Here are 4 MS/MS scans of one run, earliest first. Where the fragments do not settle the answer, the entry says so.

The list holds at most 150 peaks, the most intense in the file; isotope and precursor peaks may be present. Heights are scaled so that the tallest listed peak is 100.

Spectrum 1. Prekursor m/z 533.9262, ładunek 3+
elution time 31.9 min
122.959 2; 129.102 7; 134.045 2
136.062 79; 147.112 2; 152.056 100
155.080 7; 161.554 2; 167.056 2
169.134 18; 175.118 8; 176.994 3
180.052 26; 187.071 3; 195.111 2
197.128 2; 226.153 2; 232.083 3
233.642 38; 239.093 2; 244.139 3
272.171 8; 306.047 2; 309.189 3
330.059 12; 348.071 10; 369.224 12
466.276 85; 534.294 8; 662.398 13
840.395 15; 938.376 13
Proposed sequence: RSS(ph)VNGEAGPVPPPR
Probability correct: 80%
Also possible: RS(ph)SVNGEAGPVPPPR (confidence 5%)
The peaks do not settle the modification site.
Organism: Mus musculus
Peak labels for the leading candidate: internal GP (155.080) | internal PV-28 (169.134) | y1 (175.118) | internal GE (187.071) | internal PP (195.111) | internal PV (197.128) | y4(2+) (233.642) | b2 (244.139) | y2 (272.171) | y3 (369.224) | y4 (466.276) | y6 (662.398) | b9-98 (840.395) | b9 (938.376)

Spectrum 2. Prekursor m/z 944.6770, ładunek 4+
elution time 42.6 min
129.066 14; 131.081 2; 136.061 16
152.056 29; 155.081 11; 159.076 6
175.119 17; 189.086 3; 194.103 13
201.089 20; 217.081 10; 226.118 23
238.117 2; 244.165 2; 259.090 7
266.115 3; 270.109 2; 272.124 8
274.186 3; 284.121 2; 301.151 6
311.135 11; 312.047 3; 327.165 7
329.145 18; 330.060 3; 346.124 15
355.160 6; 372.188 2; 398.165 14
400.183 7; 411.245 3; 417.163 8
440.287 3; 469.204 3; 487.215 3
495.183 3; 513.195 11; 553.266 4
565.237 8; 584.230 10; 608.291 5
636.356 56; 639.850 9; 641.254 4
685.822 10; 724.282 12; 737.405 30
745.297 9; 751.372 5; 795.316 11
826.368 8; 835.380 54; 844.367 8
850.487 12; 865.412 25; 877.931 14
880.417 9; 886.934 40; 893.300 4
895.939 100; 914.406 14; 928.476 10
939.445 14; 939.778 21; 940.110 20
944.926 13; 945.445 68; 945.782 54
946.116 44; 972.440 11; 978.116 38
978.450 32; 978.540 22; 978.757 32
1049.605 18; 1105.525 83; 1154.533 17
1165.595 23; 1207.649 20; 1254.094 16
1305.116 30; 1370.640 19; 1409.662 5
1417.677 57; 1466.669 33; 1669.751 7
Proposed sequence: AGAEASEEVPQTSLS(ph)SARPGTPSDHQPQEATQFER
Probability correct: 35%
Also possible: AGAEASEEVPQTSLSS(ph)ARPGTPSDHQPQEATQFER (confidence 30%); AGAEASEEVPQTSLSSARPGT(ph)PSDHQPQEATQFER (confidence 15%); AGAEASEEVPQTS(ph)LSSARPGTPSDHQPQEATQFER (confidence 5%)
The peaks do not settle the modification site.
Organism: Mus musculus
Peak labels for the leading candidate: b2 (129.066) | internal AS-28 (131.081) | internal PG (155.081) | internal AS (159.076) | y1 (175.119) | internal TS (189.086) | internal SE (217.081) | y3(2+) (226.118) | internal EE (259.090) | internal AEA (272.124) | a4 (301.151) | b4-18 (311.135) | internal PQT (327.165) | b4 (329.145) | internal SEE (346.124) | internal PQE (355.160) | a5 (372.188) | b5 (400.183) | internal EASE (417.163) | b6-18 (469.204) | b6 (487.215) | y9(2+) (553.266) | internal PSDHQ (565.237) | y10-18(2+) (608.291) | y11(2+) (685.822) | b8 (745.297) | y6 (751.372) | b9-18 (826.368) | y14(2+) (835.380) | b9 (844.367) | y7 (880.417) | y16(2+) (914.406) | y26(3+) (978.116) | y26(3+) iso1 (978.450) | y9 (1105.525) | b24-98(2+) (1154.533) | y24-98(2+) (1305.116) | b14 (1370.640) | y26-98(2+) (1417.677) | y26(2+) (1466.669) | y14 (1669.751)

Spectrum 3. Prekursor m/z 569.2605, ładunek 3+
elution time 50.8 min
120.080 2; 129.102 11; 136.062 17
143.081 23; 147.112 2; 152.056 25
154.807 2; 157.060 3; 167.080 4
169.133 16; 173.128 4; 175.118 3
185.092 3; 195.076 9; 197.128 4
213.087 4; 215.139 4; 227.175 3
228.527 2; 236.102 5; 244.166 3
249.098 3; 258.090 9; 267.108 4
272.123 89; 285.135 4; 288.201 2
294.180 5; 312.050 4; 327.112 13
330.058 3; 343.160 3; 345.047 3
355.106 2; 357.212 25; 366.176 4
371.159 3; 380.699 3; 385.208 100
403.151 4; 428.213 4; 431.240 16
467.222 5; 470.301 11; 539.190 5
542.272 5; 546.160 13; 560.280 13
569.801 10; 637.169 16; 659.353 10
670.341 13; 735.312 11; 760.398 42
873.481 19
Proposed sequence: DPS(ph)PC(cam)PVITVEHFK
Probability correct: 99%
Modifications: phosphorylation on S3 and carbamidomethylation on C5 | Organism: Mus musculus
Peak labels: imm. F (120.080) | y1-18 (129.102) | y1 (147.112) | a2 (185.092) | b2-18 (195.076) | b2 (213.087) | y2 (294.180) | internal VEH (366.176) | y6(2+) (380.699) | y3 (431.240) | internal TVEH (467.222) | b5-98 (539.190) | y4-18 (542.272) | y4 (560.280) | b5 (637.169) | y5 (659.353) | b7-98 (735.312) | y6 (760.398) | y7 (873.481)

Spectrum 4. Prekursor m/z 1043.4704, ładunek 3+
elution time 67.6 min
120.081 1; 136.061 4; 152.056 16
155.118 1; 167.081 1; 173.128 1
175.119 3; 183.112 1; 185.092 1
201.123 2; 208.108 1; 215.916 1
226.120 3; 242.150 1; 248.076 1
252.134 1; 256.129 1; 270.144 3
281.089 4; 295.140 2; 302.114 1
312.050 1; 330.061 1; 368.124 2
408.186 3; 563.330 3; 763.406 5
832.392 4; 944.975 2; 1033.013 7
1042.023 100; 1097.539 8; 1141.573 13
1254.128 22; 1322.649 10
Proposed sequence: SLS(ph)SS(ph)PQAQPPRPAELSDEEVAELFQR
Probability correct: 55%
Also possible: S(ph)LSSS(ph)PQAQPPRPAELSDEEVAELFQR (confidence 20%); SLS(ph)S(ph)SPQAQPPRPAELSDEEVAELFQR (confidence 5%)
The peaks do not settle the modification site.
Organism: Mus musculus
Peak labels for the leading candidate: imm. F (120.081) | a2 (173.128) | y1 (175.119) | b2-18 (183.112) | b2 (201.123) | internal PQ (226.120) | b3-98 (270.144) | internal LS(ph) (281.089) | b3 (368.124) | y4 (563.330) | y6 (763.406) | y16(2+) (944.975) | y18-18(2+) (1033.013) | y19-17(2+) (1097.539) | y20(2+) (1141.573) | y22(2+) (1254.128)

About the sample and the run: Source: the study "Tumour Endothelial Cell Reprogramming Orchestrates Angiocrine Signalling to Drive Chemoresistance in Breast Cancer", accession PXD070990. organism=Mus musculus. Cleavage enzyme: trypsin. For these measurements the instrument was Q Exactive.